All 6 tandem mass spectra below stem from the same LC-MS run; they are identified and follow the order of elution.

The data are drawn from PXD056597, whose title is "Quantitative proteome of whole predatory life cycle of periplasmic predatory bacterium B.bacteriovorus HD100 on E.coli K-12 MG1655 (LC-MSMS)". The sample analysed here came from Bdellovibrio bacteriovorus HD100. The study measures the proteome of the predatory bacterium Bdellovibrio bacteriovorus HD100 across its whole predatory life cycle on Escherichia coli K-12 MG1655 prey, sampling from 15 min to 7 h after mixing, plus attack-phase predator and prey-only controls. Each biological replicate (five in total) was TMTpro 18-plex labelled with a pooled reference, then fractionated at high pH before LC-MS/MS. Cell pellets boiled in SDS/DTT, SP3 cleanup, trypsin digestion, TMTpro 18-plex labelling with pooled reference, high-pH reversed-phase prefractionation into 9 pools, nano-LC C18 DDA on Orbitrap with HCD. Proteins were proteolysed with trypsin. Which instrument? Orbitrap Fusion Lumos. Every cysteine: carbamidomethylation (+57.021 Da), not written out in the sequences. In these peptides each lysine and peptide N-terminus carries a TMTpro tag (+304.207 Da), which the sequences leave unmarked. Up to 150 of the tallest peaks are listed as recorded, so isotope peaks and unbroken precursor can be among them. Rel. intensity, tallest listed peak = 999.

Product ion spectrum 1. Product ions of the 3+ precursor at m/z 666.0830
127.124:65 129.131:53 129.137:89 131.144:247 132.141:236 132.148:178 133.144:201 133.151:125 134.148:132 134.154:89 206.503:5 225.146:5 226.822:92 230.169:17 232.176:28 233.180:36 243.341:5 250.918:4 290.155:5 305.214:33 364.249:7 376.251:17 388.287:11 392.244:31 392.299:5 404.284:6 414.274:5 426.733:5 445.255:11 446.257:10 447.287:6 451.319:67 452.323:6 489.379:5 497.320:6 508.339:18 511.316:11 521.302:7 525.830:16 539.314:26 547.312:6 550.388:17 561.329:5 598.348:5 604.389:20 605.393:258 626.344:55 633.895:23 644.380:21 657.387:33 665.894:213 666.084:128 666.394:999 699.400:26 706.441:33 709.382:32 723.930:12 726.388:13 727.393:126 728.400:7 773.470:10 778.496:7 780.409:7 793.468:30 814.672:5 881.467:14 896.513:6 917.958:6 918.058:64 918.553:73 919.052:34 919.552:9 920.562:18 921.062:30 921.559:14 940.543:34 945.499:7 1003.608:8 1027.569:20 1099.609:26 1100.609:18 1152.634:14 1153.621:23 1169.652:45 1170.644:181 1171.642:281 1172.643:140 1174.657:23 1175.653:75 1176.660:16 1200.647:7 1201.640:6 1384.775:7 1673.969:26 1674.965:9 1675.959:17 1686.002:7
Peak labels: y1 +K 451.319 | y2 +V 550.388 | y4 +EV 778.496 | y7 +GPA 1003.608 | b1 +A 376.251 | b2 +A 447.287 | b3 +N 561.329 | b4^2 +K 497.320 | b5^2 +G 525.830 | b9^2 723.930 | b10^2 +V 773.470 | parent^3 666.084 | intact tag 305.214 | reporter ion 127.124 | reporter ion 129.131 | reporter ion 129.137 | reporter ion 131.144 | reporter ion 132.141 | reporter ion 132.148 | reporter ion 133.144 | reporter ion 133.151 | reporter ion 134.148 | reporter ion 134.154 | y1+i 452.323
ID: AANKGPAEVVK [high, 90%]
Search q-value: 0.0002

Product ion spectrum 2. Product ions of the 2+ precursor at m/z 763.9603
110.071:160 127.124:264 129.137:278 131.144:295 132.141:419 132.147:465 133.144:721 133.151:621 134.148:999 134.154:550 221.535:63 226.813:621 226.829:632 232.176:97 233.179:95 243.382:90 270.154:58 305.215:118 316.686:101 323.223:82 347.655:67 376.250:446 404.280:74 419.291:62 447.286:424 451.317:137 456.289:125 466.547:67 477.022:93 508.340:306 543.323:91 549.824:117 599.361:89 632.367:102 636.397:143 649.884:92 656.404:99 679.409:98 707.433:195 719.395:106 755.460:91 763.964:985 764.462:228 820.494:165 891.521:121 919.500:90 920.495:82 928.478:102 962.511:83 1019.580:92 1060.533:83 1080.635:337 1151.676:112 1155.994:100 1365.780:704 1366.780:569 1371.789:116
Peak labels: y1 +K 451.317 | y2 +G 508.340 | y3 +Q 636.397 | y4 +A 707.433 | y7 +PYL 1080.635 | y8 +A 1151.676 | b1 +A 376.250 | b2 +A 447.286 | b6 891.521 | b7 +Q 1019.580 | a2 419.291 | parent^2 763.964 | intact tag 305.215 | reporter ion 127.124 | reporter ion 129.137 | reporter ion 131.144 | reporter ion 132.141 | reporter ion 132.147 | reporter ion 133.144 | reporter ion 133.151 | reporter ion 134.148 | reporter ion 134.154 | parent^2+i 764.462
ID: AAPYLAQGK [very high, 99%]
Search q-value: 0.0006

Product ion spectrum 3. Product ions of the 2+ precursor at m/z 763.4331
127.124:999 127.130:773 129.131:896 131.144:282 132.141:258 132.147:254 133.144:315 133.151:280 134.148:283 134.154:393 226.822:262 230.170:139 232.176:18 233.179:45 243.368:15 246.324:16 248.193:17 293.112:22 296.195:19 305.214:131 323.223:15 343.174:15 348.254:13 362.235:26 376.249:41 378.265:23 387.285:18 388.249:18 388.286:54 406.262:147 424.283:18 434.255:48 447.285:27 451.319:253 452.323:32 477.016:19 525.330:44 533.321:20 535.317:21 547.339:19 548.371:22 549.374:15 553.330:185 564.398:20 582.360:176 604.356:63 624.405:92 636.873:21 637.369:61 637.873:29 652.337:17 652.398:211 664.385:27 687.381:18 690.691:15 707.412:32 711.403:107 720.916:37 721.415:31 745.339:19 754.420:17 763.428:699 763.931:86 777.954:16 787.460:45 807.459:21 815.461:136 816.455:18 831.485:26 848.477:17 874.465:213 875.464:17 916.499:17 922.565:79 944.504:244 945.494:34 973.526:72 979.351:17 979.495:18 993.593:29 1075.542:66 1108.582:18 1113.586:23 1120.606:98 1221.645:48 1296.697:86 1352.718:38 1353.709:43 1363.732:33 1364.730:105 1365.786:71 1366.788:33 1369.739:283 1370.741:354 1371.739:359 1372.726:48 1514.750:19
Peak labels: y1 +K 451.319 | y2 +M 582.360 | y3 +E 711.403 | y4 +Y 874.465 | y5 +V 973.526 | y6 +F 1120.606 | b1 +T 406.262 | b2 +F 553.330 | b3 +V 652.398 | b4 +Y 815.461 | b5 +E 944.504 | b6 +M 1075.542 | b2-H2O 535.317 | a1 378.265 | a2 525.330 | a3 624.405 | parent-H2O^2 754.420 | parent^2 763.428 | intact tag 305.214 | reporter ion 127.124 | reporter ion 127.130 | reporter ion 129.131 | reporter ion 131.144 | reporter ion 132.141 | reporter ion 132.147 | reporter ion 133.144 | reporter ion 133.151 | reporter ion 134.148 | reporter ion 134.154 | y1+i 452.323 | parent^2+i 763.931 | y4+i 875.464
ID: TFVYEMK [very high, 99%]
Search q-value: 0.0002

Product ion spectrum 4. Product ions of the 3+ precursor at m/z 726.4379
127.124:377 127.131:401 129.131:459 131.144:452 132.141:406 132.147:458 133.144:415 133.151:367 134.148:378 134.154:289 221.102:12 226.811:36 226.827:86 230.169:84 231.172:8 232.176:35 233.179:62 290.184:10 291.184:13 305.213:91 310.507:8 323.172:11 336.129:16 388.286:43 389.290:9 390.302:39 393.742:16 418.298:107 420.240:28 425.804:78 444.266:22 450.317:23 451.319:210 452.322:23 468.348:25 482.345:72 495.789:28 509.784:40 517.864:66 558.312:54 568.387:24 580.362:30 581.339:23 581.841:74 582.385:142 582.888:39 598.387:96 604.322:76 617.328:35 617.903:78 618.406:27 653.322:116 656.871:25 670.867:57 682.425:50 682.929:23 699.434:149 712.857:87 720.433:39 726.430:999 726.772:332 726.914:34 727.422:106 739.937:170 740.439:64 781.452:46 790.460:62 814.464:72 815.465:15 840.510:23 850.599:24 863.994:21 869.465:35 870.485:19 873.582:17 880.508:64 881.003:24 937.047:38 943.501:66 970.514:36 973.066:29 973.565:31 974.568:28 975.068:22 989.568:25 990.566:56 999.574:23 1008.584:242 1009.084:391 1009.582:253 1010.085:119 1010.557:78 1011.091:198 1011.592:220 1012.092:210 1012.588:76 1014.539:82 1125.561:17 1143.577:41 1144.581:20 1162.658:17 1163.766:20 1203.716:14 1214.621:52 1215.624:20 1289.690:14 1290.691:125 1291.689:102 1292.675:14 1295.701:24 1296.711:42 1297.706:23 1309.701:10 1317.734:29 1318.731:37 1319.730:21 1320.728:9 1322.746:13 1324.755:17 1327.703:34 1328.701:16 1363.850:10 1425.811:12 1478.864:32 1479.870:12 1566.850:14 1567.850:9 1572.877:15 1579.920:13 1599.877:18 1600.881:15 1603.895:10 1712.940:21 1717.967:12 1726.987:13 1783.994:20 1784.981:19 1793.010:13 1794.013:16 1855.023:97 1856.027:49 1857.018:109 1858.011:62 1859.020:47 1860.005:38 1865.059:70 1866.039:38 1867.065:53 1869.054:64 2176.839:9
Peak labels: y1 +K 451.319 | y2 +F 598.387 | y3 +T 699.434 | y4 +D 814.464 | y5 +E 943.501 | y6 +A 1014.539 | y7 +E 1143.577 | y8 +A 1214.621 | y9 +L 1327.703 | y10^2 +K 880.508 | b1 +I 418.298 | b2 +K 850.599 | b2^2 425.804 | b3^2 +L 482.345 | b4^2 +A 517.864 | b5 +E 1163.766 | b5^2 582.385 | b6^2 +A 617.903 | b7 +E 1363.850 | b7^2 682.425 | b8 +D 1478.864 | b8^2 739.937 | b9 +T 1579.920 | b9^2 790.460 | b10 +F 1726.987 | b10^2 863.994 | y2-NH3^2 291.184 | y9-H2O 1309.701 | b9-H2O^2 781.452 | a1 390.302 | parent-H2O^3 720.433 | intact tag 305.213 | reporter ion 127.124 | reporter ion 127.131 | reporter ion 129.131 | reporter ion 131.144 | reporter ion 132.141 | reporter ion 132.147 | reporter ion 133.144 | reporter ion 133.151 | reporter ion 134.148 | reporter ion 134.154 | y1+i 452.322 | b5^2+i 582.888 | b6^2+i 618.406 | b7^2+i 682.929 | b8^2+i 740.439 | y4+i 815.465 | y10^2+i 881.003 | y7+i 1144.581 | y8+i 1215.624 | y9+i 1328.701 | b8+i 1479.870
ID: IKLAEAEDTFK [very high, 99%]
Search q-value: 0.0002

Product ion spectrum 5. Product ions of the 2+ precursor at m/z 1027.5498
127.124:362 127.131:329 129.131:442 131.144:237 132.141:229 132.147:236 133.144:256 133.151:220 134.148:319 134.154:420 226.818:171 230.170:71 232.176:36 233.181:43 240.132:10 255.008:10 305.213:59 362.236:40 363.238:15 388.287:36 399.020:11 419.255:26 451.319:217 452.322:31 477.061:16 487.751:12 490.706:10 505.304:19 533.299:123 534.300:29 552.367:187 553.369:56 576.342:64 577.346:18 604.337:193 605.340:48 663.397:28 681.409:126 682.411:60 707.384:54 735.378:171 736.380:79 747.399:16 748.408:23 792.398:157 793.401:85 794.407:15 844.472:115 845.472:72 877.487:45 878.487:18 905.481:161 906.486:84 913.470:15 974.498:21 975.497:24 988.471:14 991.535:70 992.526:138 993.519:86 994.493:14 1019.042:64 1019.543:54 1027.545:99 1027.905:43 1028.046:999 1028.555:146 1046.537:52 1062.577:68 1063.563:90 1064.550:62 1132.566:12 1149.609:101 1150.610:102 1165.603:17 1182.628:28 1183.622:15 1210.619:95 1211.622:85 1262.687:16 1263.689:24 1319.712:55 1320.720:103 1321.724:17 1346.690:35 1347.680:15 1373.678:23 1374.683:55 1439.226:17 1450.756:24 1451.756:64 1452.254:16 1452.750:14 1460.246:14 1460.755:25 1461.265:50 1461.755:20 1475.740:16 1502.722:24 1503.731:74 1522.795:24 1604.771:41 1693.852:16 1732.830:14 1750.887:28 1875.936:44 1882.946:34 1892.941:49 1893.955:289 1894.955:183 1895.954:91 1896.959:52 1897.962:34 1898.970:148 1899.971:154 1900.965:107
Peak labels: y1 +K 451.319 | y2 +T 552.367 | y3 +E 681.409 | y4 +Y 844.472 | y5 +F 991.535 | y6 +A 1062.577 | y7 +S 1149.609 | y8 +L 1262.687 | y9 +G 1319.712 | y10 +M 1450.756 | b1 +G 362.236 | b2 +G 419.255 | b3 +N 533.299 | b4 +A 604.337 | b5 +M 735.378 | b6 +G 792.398 | b7 +L 905.481 | b10 +SAF 1210.619 | b11 +Y 1373.678 | b12 +E 1502.722 | y3-H2O 663.397 | b8-H2O 974.498 | a3 505.304 | a4 576.342 | a5 707.384 | a7 877.487 | a10 1182.628 | parent^2 1027.545 | intact tag 305.213 | reporter ion 127.124 | reporter ion 127.131 | reporter ion 129.131 | reporter ion 131.144 | reporter ion 132.141 | reporter ion 132.147 | reporter ion 133.144 | reporter ion 133.151 | reporter ion 134.148 | reporter ion 134.154 | b1+i 363.238 | y1+i 452.322 | b3+i 534.300 | y2+i 553.369 | a4+i 577.346 | b4+i 605.340 | y3+i 682.411 | b5+i 736.380 | b6+i 793.401 | b6+2i 794.407 | y4+i 845.472 | a7+i 878.487 | b7+i 906.486 | b8-H2O+i 975.497 | y7+i 1150.610 | a10+i 1183.622 | b10+i 1211.622 | y8+i 1263.689
ID: GGNAMGLSAFYETK [very high, 99%]
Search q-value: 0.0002

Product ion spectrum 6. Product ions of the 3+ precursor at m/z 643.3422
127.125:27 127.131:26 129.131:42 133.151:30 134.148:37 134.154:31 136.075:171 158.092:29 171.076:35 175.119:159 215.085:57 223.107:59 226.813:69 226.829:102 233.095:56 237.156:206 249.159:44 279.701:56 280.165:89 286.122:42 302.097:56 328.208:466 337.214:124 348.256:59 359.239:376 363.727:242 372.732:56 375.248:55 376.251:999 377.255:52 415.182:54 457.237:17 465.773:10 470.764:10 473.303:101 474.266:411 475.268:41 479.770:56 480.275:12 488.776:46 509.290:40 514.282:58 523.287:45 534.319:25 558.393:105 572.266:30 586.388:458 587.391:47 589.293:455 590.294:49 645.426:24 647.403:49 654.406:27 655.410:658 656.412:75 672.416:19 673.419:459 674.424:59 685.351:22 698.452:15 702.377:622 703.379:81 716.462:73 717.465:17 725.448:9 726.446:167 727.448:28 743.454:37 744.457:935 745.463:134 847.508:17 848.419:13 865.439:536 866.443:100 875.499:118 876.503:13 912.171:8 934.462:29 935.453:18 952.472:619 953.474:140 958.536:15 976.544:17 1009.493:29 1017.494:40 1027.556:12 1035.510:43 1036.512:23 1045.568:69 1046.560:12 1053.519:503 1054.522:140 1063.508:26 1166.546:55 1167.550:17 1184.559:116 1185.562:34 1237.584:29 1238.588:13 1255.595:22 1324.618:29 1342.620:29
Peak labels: y1 +R 175.119 | y3 +AL 359.239 | y4 +D 474.266 | y5 +D 589.293 | y6 +I 702.377 | y7 +Y 865.439 | y8 +S 952.472 | y9 +T 1053.519 | y10 +M 1184.559 | y11 +A 1255.595 | y12 +S 1342.620 | b1 +A 376.251 | b2 +P 473.303 | b3 +I 586.388 | b4 +S 673.419 | b5 +A 744.457 | b6 +M 875.499 | b7 +T 976.544 | y1-NH3 158.092 | y4-NH3 457.237 | y5-NH3 572.266 | y6-NH3 685.351 | y7-NH3 848.419 | y8-H2O 934.462 | y8-NH3 935.453 | y9-H2O 1035.510 | y10-H2O 1166.546 | y11-H2O 1237.584 | y12-H2O 1324.618 | b4-H2O 655.410 | b5-H2O 726.446 | b7-H2O 958.536 | b8-H2O 1045.568 | a1 348.256 | a3 558.393 | a4 645.426 | a5 716.462 | int. MT-H2O 215.085 | int. MT 233.095 | int. DDA 302.097 | int. IDDA 415.182 | immonium Y 136.075 | reporter ion 127.125 | reporter ion 127.131 | reporter ion 129.131 | reporter ion 133.151 | reporter ion 134.148 | reporter ion 134.154 | b1+i 377.255 | y4+i 475.268 | b3+i 587.391 | y5+i 590.294 | b4-H2O+i 656.412 | b4+i 674.424 | y6+i 703.379 | a5+i 717.465 | b5-H2O+i 727.448 | b5+i 745.463 | y7+i 866.443 | b6+i 876.503 | y8+i 953.474 | y9-H2O+i 1036.512 | y9+i 1054.522 | y10-H2O+i 1167.550 | y10+i 1185.562 | y11-H2O+i 1238.588
ID: APISAMTSYIDDALR [very high, 99%]
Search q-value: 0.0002